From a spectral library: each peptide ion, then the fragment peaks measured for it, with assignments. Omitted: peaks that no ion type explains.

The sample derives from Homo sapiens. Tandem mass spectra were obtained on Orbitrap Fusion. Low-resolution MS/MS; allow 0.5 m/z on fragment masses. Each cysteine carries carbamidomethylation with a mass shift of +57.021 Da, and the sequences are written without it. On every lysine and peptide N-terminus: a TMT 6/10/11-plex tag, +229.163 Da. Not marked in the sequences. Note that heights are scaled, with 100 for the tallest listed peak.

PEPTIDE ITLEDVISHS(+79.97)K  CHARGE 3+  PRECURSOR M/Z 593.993
[340.48:28.3] "y3^2+",
[376.17:16.3] "y1",
[384.38:39.2] "y4^2+",
[441.17:11.9] "y6-H3PO4^2+ or y5^2+",
[445.26:28.9] "y2-H3PO4",
[543.05:26.1] "y2",
[561.58:34.4] "precursor-H3PO4^3+",
[588.28:19.8] "precursor-H2O^3+",
[619.29:100.0] "b9^2+",
[669.33:19.5] "y4-H3PO4 or y9^2+",
[801.30:52.3] "b5",
[802.33:31.0] "b5 13C",
[900.48:30.2] "b6"
Confidence: very strong, 98%